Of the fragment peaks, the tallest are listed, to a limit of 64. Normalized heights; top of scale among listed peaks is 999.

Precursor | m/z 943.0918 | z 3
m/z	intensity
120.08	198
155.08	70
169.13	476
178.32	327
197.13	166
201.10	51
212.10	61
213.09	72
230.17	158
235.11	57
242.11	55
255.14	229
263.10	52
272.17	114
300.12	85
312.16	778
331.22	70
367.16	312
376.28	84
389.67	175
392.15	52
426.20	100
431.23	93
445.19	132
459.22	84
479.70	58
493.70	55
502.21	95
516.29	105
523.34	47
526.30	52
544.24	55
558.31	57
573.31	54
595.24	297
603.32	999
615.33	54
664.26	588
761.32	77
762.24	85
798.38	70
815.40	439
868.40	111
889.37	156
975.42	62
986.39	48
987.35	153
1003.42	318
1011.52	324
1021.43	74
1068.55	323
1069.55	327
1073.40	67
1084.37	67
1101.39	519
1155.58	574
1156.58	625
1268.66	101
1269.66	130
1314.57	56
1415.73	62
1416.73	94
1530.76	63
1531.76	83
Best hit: [TMT6plex]-TC[Methylthio]DS[Phospho]PQNPVDFISGPVPDSPFPR - 99%
Modifications: a TMT 6/10/11-plex tag on the N-terminus, methylthio (MMTS) blocking on C2 and phosphorylation on S4; Molecular formula: C118[13C]4H185N29[15N]O41PS2; Explained intensity: 83%; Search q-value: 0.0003; Source protein: Ubiquitin carboxyl-terminal hydrolase 10 (Usp10, P52479); Location: 205-227; Measured neutral mass: 2826.254 Da; Residues whose order the peaks leave open: C2-D3, P5-Q6, P8-V9, P15-V16, P17-D18, P20-F21, P22-R23
Labelled peaks: 603.32 (y5) | 312.16 (PVD internal) | 1156.58 (y11 M+1) | 664.26 (b4-H3PO4) | 1155.58 (y11) | 1101.39 (b7) | 169.13 (PV-CO internal) | 815.40 (y7) | 1069.55 (y10 M+1) | 1011.52 (y9) | 1068.55 (y10) | 1003.42 (b7-H3PO4) | 595.24 (b3) | 255.14 (y2-NH3) | 120.08 (immonium F) | 197.13 (PV internal) | 230.17 (tag ion) | 889.37 (b6-H3PO4) | 987.35 (b6) | 1269.66 (y12 M+1) | 272.17 (y2) | 516.29 (y4) | 1268.66 (y12) | 426.20 (NPVD internal) | 1416.73 (y13 M+1) | 300.12 (PDS internal) | 762.24 (b4) | 459.22 (PVDF internal) | 1531.76 (y14 M+1) | 761.32 (b5-H3PO4) | 213.09 (PD internal) | 155.08 (GP internal) | 331.22 (b1) | 798.38 (y7-NH3) | 1073.40 (a7) | 1084.37 (b7-NH3) | 1530.76 (y14) | 1415.73 (y13) | 212.10 (NP internal) | 235.11 (DF-CO internal) | 1314.57 (b10-H3PO4) | 242.11 (SGP internal) | 544.24 (PDSPF internal) | 263.10 (DF internal)

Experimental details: Organism(s): Mus musculus. Experimental condition: strain: C57BL/6J; material: quadriceps muscle; extract: TiO2 phosphopeptide enrichment (acetyl-lysine flow-through); sex: female; mixed groups: young, aged, aged + Corylin, pooled reference. Protease for the digest: trypsin. For these measurements the instrument was Orbitrap Fusion Lumos.